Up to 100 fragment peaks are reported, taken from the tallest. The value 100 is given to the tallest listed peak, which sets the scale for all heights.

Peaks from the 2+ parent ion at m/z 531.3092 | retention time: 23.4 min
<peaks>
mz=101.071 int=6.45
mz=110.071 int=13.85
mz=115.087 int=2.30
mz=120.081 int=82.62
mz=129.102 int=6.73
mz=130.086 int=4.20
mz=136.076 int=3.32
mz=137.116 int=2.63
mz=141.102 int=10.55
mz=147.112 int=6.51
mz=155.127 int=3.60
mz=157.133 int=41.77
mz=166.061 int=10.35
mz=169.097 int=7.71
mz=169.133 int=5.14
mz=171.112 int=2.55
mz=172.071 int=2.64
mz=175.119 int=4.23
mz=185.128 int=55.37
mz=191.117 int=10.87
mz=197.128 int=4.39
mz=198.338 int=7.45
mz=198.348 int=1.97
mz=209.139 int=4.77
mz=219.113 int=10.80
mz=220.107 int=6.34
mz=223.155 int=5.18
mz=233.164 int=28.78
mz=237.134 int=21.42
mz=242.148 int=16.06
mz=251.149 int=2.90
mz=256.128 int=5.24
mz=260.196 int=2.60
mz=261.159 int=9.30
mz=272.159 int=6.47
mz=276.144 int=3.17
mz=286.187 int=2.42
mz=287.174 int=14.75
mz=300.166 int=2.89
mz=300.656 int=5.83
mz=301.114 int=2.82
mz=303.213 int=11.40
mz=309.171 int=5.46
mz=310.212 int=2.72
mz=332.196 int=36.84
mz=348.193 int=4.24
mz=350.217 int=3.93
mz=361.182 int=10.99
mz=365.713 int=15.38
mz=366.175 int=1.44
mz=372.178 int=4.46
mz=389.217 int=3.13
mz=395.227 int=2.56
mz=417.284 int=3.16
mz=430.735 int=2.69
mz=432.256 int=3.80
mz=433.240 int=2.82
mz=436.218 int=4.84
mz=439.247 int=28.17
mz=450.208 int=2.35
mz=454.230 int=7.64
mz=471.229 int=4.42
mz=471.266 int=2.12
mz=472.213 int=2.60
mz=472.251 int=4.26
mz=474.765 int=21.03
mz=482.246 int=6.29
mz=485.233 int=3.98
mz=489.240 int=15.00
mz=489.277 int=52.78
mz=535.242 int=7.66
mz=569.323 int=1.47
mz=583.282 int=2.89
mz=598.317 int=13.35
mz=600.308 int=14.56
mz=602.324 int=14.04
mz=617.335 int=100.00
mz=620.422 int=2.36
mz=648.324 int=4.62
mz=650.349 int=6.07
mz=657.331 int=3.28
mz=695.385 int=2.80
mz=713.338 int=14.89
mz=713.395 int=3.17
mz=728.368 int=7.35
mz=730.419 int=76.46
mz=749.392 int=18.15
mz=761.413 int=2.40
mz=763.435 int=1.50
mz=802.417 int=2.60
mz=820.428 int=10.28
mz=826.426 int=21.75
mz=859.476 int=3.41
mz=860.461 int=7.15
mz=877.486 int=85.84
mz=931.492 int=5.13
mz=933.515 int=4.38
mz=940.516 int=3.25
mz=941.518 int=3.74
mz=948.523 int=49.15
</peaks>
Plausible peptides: {"IAFLQGERK": "99%"}
Error: +0.9 ppm
Matched intensity: 68%
Precursor neutral mass: 1060.604 Da
Ions assigned:
Q immonium	101.071
F immonium	120.081
y1-H2O	129.102
y1-NH3	130.086
y1	147.112
a2	157.133
b2	185.128
int. AF-CO	191.117
int. AF	219.113
int. FL-CO	233.164
int. LQ	242.148
int. FL	261.159
y2-NH3	286.187
y5-H2O 2+	300.166
y5-NH3 2+	300.656
y2	303.213
y5 2+	309.171
b3	332.196
y6 2+	365.713
int. FLQ	389.217
y7-NH3 2+	430.735
y3	432.256
y7 2+	439.247
int. QGER	471.229
y4-H2O	471.266
y4-NH3	472.251
y8 2+	474.765
y4	489.277
y5-NH3	600.308
y5	617.335
y6-NH3	713.395
y6	730.419
y7-H2O	859.476
y7-NH3	860.461
y7	877.486
y8-NH3	931.492
y8	948.523
Apparently also in the isolation window: PASPTPVIVASHTANK (3+), giving b2 169.097, b3 256.128, y4 433.240, b5 454.230, b7 650.349, y6 657.331, y7 728.368, b8 763.435, y9 940.516

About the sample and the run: The sample was prepared from Homo sapiens. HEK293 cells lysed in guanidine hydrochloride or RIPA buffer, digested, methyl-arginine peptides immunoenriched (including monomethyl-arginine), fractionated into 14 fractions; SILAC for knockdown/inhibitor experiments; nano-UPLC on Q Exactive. Sample conditions: strain: HEK293; material: cells; extract: total proteome; method: SILAC labelling; fraction: 01. For digestion, trypsin was used. The technique used to fragment the peptides was HCD.